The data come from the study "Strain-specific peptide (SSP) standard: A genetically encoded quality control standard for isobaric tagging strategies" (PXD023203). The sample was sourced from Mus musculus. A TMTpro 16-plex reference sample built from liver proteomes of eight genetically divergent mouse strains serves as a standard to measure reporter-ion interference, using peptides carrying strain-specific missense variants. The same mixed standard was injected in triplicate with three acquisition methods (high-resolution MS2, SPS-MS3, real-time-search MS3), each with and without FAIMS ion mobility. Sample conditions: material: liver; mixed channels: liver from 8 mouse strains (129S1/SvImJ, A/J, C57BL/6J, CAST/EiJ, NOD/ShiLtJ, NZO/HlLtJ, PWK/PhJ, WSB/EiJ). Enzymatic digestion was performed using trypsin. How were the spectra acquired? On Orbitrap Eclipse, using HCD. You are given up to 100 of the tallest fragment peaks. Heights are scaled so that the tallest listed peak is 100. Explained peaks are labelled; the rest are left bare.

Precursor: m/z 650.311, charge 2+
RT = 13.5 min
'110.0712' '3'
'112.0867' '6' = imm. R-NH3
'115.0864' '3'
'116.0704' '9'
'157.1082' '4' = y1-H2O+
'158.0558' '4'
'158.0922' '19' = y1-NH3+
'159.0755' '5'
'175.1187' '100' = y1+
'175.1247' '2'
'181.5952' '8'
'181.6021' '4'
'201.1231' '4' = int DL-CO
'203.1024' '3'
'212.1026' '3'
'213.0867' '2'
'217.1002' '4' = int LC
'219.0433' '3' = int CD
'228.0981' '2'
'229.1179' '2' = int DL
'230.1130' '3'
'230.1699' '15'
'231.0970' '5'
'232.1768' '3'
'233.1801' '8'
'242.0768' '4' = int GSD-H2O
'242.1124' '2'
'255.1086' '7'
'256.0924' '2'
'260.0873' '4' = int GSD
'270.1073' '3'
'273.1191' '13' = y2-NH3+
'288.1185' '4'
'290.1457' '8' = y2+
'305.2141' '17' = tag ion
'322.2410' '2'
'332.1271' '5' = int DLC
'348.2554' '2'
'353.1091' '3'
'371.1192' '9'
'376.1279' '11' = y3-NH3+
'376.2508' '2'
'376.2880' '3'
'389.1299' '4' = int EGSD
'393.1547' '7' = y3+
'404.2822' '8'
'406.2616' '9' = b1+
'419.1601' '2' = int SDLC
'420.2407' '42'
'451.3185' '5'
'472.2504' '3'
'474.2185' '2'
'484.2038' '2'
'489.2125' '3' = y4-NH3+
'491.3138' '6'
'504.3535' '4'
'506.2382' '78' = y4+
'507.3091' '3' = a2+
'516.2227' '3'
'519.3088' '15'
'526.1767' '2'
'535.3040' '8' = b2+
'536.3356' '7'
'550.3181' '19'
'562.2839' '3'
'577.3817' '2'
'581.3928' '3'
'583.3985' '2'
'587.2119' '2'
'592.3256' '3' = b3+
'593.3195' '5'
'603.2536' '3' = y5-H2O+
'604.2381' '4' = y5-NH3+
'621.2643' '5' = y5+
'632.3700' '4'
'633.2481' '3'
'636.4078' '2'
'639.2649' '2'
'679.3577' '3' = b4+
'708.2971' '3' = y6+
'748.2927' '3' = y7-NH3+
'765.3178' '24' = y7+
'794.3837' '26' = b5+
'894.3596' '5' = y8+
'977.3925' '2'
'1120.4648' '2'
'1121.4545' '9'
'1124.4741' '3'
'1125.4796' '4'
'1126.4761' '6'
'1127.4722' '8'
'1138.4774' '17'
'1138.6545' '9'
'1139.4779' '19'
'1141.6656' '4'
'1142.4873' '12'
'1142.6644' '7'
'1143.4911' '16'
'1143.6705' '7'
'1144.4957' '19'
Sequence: [TMTpro]-TEGSDLCDR, probability 99%
PTMs: a TMTpro tag on the N-terminus | Formula: C45[13C]7H87N13[15N]2O21S | Calculated mass: 1298.6097 Da | Bond coverage: 8 of 8 | Organism: Mus musculus | Order not fixed by the main ion series: none